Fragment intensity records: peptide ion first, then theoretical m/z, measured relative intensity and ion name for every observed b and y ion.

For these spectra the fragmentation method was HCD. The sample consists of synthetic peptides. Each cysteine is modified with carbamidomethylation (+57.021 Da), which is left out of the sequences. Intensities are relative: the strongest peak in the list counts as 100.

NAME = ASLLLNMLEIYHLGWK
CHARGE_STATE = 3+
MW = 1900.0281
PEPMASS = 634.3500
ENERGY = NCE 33
#mz, Relative intensity, label
147.11, 37, y1
159.08, 27, b2
272.16, 56, b3
385.24, 41, b4
390.21, 44, y3
503.30, 30, y4
523.28, 17, y8++
579.82, 23, y9++
640.36, 45, y5
645.34, 31, y10++
702.36, 67, y11++
758.90, 62, y12++
803.42, 82, y6
815.44, 45, y13++
871.99, 22, y14++
916.50, 75, y7
1045.55, 100, y8
1158.63, 92, y9
1289.67, 26, y10
1403.71, 30, y11

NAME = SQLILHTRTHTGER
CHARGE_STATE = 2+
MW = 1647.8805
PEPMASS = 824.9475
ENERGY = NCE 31
#mz, Relative intensity, label
175.12, 100, y1
216.10, 55, b2
329.18, 73, b3
442.27, 24, b4
555.35, 11, b5
599.29, 17, y5
604.32, 12, y10++
692.41, 17, b6
700.34, 20, y6
1094.54, 12, y9
1207.63, 11, y10
1474.78, 39, b13

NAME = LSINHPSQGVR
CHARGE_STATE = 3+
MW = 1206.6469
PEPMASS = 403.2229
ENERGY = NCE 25
#mz, Relative intensity, label
175.12, 3, y1
201.12, 10, b2
283.16, 1, b5++
322.18, 7, y6++
331.21, 2, y3
390.71, 13, y7++
447.73, 19, y8++
459.27, 3, y4
504.27, 23, y9++
546.30, 4, y5
547.79, 100, y10++
565.31, 1, b5
643.35, 42, y6
780.41, 5, y7
894.45, 3, y8

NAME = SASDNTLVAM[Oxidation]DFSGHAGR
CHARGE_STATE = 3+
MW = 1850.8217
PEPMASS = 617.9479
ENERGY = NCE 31
#mz, Relative intensity, label
159.08, 100, b2
175.12, 21, y1
232.14, 21, y2
246.11, 17, b3
249.13, 4, y5++
292.65, 6, y6++
303.18, 32, y3
361.14, 9, b4
366.18, 19, y7++
423.70, 7, y8++
440.24, 15, y4
497.21, 22, y9++
497.26, 23, y5
532.73, 97, y10++
576.23, 8, b6
582.27, 81, y11++
584.29, 70, y6
638.81, 40, y12++
689.33, 19, y13++
731.36, 44, y7
746.35, 6, y14++
803.87, 8, y15++
846.39, 62, y8
847.38, 36, y16++
859.42, 5, b9
993.42, 28, y9
1064.46, 73, y10
1163.53, 33, y11
1276.61, 6, y12

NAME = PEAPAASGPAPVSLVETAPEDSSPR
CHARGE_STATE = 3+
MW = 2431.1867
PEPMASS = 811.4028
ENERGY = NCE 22
#mz, Relative intensity, label
227.10, 2, b2
272.17, 3, y2
298.14, 8, b3
359.20, 1, y3
394.18, 16, y7++
429.70, 3, y8++
446.24, 1, y4
466.23, 4, b5
537.27, 13, b6
544.75, 3, y10++
561.26, 1, y5
594.28, 1, y11++
624.30, 11, b7
681.32, 4, b8
787.36, 100, y7
792.40, 6, y15++
849.41, 15, b10
858.40, 22, y8
904.95, 1, y18++
948.47, 1, y19++
959.44, 20, y9
1045.53, 5, b12
1088.49, 23, y10
1132.56, 4, b13
1187.55, 7, y11
1245.65, 9, b14
1344.72, 5, b15
1645.84, 3, b18